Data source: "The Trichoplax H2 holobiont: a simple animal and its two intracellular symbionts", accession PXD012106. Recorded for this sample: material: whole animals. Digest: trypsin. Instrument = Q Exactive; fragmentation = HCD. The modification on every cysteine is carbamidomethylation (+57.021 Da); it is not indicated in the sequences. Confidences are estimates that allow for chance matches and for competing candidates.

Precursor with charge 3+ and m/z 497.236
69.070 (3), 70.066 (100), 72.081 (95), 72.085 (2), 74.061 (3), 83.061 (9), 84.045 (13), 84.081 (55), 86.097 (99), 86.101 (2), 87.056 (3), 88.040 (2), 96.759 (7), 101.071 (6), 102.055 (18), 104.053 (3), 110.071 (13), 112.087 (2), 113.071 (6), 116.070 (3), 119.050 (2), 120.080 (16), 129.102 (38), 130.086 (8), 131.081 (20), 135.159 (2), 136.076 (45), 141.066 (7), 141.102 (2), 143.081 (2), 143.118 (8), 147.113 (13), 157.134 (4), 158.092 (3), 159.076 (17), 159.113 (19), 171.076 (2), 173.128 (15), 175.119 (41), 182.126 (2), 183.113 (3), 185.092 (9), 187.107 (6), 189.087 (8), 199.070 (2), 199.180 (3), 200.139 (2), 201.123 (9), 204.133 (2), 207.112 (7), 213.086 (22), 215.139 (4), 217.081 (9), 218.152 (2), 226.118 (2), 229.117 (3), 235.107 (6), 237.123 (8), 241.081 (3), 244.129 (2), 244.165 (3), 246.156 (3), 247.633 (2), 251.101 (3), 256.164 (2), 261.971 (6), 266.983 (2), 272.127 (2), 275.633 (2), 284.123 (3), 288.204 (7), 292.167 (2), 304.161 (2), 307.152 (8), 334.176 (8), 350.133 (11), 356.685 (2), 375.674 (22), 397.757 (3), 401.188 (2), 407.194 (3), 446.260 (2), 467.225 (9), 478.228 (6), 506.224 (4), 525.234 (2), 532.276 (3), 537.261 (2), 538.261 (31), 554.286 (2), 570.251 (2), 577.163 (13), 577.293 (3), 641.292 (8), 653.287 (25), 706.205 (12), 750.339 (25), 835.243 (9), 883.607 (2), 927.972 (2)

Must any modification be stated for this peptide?
No reportable modification.

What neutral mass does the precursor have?
With 1.00728 as the proton mass, (m/z − 1.00728) × 3 = 1488.686 Da.

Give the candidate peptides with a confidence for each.
* YKDAYVPDAYER: 0.99

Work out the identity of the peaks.
70.066 [imm P], 72.081 [imm V], 84.045 [imm E-H2O], 84.081 [imm K-NH3], 88.040 [imm D], 102.055 [imm E], 112.087 [imm R-NH3], 136.076 [imm Y], 158.092 [y1-NH3], 175.119 [y1], 284.123 [internal PDA], 292.167 [b2], 304.161 [y2], 334.176 [internal AYV], 350.133 [internal DAY], 375.674 [y6++], 407.194 [b3], 467.225 [y3], 478.228 [b4], 538.261 [y4], 641.292 [b5], 653.287 [y5], 750.339 [y6]

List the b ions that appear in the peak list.
b2, b3, b4 and b5.

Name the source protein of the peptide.
Glucose-6-phosphate 1-dehydrogenase (TRIADDRAFT_24087, B3RUQ3, Trichoplax adhaerens), residues 390 to 401.

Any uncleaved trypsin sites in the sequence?
Missed cleavages: 1; C-terminal to K2.